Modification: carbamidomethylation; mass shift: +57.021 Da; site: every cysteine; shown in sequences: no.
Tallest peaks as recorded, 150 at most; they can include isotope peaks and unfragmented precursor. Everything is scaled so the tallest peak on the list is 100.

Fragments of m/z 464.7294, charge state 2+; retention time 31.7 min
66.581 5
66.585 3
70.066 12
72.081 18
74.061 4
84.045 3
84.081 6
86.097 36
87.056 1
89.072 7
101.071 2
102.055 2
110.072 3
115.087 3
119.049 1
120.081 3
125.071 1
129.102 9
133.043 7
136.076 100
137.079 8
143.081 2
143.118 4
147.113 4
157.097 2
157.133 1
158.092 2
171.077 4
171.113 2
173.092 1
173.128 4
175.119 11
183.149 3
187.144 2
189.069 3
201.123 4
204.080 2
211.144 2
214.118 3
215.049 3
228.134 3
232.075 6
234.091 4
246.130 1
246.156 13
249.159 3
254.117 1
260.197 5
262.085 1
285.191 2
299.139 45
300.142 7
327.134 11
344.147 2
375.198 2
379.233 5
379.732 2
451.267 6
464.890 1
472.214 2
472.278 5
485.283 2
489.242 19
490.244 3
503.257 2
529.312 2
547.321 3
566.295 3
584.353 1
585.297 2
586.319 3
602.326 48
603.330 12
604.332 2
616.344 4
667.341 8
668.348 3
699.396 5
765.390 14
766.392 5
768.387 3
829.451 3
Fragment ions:
- 175.119: y1
- 246.156: y2
- 375.198: y3
- 489.242: y4
- 602.326: y5
- 765.390: y6
- 327.134: b2
- 158.092: y1-NH3
- 472.214: y4-NH3
- 585.297: y5-NH3
- 299.139: a2
- 228.134: IN internal
- 84.045: E-H2O immonium
- 86.097: L/I immonium
- 87.056: N immonium
- 102.055: E immonium
- 136.076: Y immonium
- 137.079: Y immonium M+1
- 300.142: a2 M+1
- 490.244: y4 M+1
- 603.330: y5 M+1
- 604.332: y5 M+2
- 766.392: y6 M+1
Candidate: YYINEAR
Reliability: 99%
Other candidates: none
Theoretical neutral mass: 927.4450 Da | Precursor mass error: -0.8 ppm | Share of listed intensity explained: 62% | Bond coverage: 6 of 6 | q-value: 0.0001 | Protein's organism: Giardia intestinalis | Observed mass: 927.444 Da | Order taken from the database: none

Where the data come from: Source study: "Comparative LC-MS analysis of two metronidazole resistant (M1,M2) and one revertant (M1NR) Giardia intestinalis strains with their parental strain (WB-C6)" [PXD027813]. The sample originates from Giardia lamblia ATCC 50803. The sample: material: trophozoite cells; medium: TYI-S-33; strain: WB-C6; genotype: parental, metronidazole sensitive. Protein cleavage by trypsin. MS2 spectra: HCD, acquired on Q Exactive Plus.